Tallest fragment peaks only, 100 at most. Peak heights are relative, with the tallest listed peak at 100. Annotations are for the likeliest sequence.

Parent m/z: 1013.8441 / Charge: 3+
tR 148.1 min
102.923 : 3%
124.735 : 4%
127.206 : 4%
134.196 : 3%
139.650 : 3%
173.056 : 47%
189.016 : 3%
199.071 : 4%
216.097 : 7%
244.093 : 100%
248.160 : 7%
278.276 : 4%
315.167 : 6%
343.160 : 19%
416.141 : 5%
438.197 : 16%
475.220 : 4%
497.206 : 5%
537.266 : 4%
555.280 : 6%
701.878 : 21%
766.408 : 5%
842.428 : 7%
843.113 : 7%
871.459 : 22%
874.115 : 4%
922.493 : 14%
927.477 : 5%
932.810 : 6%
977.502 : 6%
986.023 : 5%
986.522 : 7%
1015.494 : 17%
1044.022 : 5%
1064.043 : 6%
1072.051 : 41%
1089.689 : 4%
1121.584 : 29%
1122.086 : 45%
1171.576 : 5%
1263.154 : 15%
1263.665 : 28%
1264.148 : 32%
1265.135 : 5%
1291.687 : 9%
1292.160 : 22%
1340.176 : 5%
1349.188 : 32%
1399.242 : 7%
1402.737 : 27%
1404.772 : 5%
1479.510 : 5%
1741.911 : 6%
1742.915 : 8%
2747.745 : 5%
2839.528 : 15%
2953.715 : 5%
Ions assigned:
b2	173.056
a3	216.097
b3	244.093
y2	248.160
a4	315.167
b4	343.160
b6-H2O	497.206
internal PSVVGD	555.280
y12^2	701.878
y13^2	766.408
y15^2	871.459
y26^3	932.810
y17-NH3^2	977.502
y17^2	986.023
y17^2 13C	986.522
y19^2	1072.051
y20^2	1121.584
y20^2 13C	1122.086
y23^2	1263.154
y23^2 13C	1263.665
y24^2	1291.687
y25-H2O^2	1340.176
y25^2	1349.188
y12	1402.737
y15	1741.911
y15 13C	1742.915
Interpretation: DGAVN[Deamidated]GPSVVGDQTPIEPQTSIERLTETK, probability 0.90
Mass error: +2.0 ppm
Matched intensity: 69%
Cleavages seen: 12 of 28
Species: Homo sapiens
Neutral mass: 3038.510 Da

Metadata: Species: Homo sapiens. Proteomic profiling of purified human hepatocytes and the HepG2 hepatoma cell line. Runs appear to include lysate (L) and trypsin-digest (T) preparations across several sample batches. Sample details: method: Q Exactive, LC-MS/MS. Peptides were produced with trypsin as the protease. Fragmented using HCD.